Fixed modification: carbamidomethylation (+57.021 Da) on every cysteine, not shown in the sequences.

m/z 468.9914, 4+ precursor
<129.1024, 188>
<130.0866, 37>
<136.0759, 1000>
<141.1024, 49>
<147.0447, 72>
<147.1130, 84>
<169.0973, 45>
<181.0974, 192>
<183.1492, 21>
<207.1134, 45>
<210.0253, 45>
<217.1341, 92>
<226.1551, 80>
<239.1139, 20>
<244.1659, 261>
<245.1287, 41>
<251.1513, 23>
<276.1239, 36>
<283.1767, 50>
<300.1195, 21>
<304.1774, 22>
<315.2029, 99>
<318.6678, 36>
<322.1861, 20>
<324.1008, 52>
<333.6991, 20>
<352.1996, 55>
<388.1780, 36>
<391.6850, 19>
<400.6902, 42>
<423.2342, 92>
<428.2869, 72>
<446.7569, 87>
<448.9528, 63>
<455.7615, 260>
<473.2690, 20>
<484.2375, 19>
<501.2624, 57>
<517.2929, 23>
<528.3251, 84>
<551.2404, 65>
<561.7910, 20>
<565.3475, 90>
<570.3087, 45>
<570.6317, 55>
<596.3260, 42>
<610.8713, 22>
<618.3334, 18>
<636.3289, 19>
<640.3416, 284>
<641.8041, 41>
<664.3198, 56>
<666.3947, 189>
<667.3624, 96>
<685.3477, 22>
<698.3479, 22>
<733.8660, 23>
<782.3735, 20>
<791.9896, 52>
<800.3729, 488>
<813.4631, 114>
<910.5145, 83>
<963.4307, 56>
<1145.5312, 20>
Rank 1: YCARLPSDPFTHLAPK
Confidence: near certain, 99%
Could also be: none
Chemical formula: C85H129N23O23S; Precursor error: +0.7 ppm; Intensity explained: 69%; Bond coverage: 12 of 15; Source protein: Endoribonuclease Dicer (DICER1, Q9UPY3); Position in protein: 637-652; Organism: Homo sapiens; Residues the ladder does not order: A3-R4, P6-D8
Fragment matches:
147.1130 y1 +K
244.1659 y2 +P
315.2029 y3 +A
428.2869 y4 +L
565.3475 y5 +H
283.1767 y5++
666.3947 y6 +T
333.6991 y6++
813.4631 y7 +F
910.5145 y8 +P
455.7615 y8++
304.1774 y8+++
517.2929 y14+++
570.6317 y15+++ +C
324.1008 b2 +YC
551.2404 b4 +AR
276.1239 b4++
664.3198 b5 +L
963.4307 b8 +PSD
129.1024 y1-H2O
130.0866 y1-NH3
226.1551 y2-H2O
446.7569 y8-H2O++
636.3289 a5
141.1024 internal-AP-CO
169.0973 internal-AP
217.1341 internal-PF-CO
239.1139 internal-TH
245.1287 internal-PF
251.1513 internal-HL
300.1195 internal-PSD
322.1861 internal-HLA
352.1996 internal-THL
388.1780 internal-CAR
423.2342 internal-THLA
501.2624 internal-CARL
596.3260 internal-PFTHL
667.3624 internal-PFTHLA
136.0759 imm(Y)

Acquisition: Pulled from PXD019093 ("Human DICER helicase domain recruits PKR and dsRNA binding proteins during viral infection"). Organism of origin: Homo sapiens. The study asks how the RNase DICER takes part in the antiviral response of human cells. It maps the DICER interactome by anti-HA immunoprecipitation and mass spectrometry in DICER-knockout HEK293T cells complemented with FLAG-HA-tagged DICER. These cells were mock-infected or infected with Sindbis virus or Semliki forest virus, and anti-MYC immunoprecipitation served as the control. Sample conditions: material: cell lysate; treatment: mock infection; extract: anti-HA immunoprecipitation. The mass spectrometer was Q Exactive.